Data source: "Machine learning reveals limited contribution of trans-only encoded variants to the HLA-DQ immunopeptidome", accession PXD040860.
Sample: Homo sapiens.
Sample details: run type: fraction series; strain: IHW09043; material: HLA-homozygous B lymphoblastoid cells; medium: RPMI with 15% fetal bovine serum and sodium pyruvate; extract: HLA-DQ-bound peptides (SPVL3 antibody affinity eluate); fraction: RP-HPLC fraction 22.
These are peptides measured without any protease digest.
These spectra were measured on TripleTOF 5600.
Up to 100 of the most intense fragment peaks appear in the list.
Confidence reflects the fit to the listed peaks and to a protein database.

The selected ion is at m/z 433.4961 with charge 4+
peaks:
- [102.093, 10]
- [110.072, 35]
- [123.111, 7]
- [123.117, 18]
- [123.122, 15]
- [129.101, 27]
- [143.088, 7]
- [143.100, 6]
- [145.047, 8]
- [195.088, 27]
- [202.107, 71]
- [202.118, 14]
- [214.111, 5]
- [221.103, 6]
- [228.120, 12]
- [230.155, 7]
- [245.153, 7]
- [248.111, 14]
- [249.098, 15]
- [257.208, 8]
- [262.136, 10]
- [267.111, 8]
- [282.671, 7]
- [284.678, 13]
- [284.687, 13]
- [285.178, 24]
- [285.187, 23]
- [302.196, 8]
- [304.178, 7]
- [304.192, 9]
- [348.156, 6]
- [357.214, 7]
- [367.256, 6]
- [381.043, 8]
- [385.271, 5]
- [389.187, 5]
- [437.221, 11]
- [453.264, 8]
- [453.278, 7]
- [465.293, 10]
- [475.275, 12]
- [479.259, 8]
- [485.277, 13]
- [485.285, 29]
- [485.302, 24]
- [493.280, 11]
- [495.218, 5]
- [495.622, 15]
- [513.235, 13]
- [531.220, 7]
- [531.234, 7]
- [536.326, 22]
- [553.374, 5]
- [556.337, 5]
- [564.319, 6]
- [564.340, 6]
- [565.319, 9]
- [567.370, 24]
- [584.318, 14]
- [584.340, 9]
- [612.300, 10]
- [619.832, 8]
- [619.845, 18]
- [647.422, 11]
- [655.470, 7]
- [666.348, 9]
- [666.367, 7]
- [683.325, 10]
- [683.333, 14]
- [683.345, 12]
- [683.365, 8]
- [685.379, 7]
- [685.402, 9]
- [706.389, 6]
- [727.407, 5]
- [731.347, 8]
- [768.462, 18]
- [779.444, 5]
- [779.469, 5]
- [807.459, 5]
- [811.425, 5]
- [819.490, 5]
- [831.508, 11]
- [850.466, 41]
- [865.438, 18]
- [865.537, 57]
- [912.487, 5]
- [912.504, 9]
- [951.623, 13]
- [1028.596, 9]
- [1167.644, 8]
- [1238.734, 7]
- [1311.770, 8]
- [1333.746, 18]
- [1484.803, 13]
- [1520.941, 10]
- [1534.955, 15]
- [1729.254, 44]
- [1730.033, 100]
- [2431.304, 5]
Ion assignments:
110.07,immonium H
195.09,b(2)
619.85,y(12)²⁺
495.62,b(15)³⁺
584.32,y(11)²⁺
683.33,y(6)
248.11,b(3)-H2O
513.24,y(4)
475.28,b(5)-H2O
493.28,b(5)
612.30,y(5)
465.29,a(5)
1167.64,y(11)
282.67,b(6)²⁺
706.39,b(8)
564.32,b(6)
495.22,y(4)-H2O
912.49,y(8)
819.49,b(9)
811.43,y(7)
Proposed sequence: HGAKVAAALTKAVEHLD (very high, 99%)
Modifications: none
Molecular formula: C76H127N23O23
Precursor error: +4.5 ppm
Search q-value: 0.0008
Source protein: Hemoglobin subunit alpha (HBA, P01966)
Position in protein: 59-75
Measured neutral mass: 1729.955 Da
Order taken from the database: H1-G2, A3-V5, E14-H15, L16-D17